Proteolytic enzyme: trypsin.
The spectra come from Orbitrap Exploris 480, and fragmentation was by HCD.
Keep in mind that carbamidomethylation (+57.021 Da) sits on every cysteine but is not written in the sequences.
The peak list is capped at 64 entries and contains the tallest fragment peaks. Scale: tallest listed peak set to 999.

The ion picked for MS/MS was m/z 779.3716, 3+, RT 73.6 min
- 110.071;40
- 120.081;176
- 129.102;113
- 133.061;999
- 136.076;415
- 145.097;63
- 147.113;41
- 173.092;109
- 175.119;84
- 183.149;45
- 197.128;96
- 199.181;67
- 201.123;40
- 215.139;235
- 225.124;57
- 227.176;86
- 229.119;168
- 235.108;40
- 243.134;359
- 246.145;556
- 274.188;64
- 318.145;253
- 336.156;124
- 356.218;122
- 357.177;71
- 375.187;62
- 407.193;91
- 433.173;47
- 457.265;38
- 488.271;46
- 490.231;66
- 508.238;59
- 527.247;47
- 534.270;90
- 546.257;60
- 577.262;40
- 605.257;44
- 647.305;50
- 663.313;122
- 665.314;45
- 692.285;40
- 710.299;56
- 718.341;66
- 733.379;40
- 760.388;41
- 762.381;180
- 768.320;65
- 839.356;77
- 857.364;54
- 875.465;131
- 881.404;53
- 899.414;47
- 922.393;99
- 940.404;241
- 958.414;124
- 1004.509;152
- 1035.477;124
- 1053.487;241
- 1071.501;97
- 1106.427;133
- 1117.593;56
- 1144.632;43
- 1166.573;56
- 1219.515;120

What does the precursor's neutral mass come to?
2335.093 Da, found by subtracting 1.00728 from the m/z and multiplying the difference by 3.

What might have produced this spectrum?
KQDM(ox)VDDEELIELVEMEVR
Certainty: confident
Not ruled out: none in contention

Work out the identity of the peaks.
  120.081 b2-H2O^2
  175.119 y1
  274.188 y2
  534.270 y4
  663.313 y5
  762.381 y6
  875.465 y7
  1004.509 y8
  1106.427 b9
  1117.593 y9
  1219.515 b10

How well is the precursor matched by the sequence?
The m/z calculates to 779.3714, so the error is +0.3 ppm.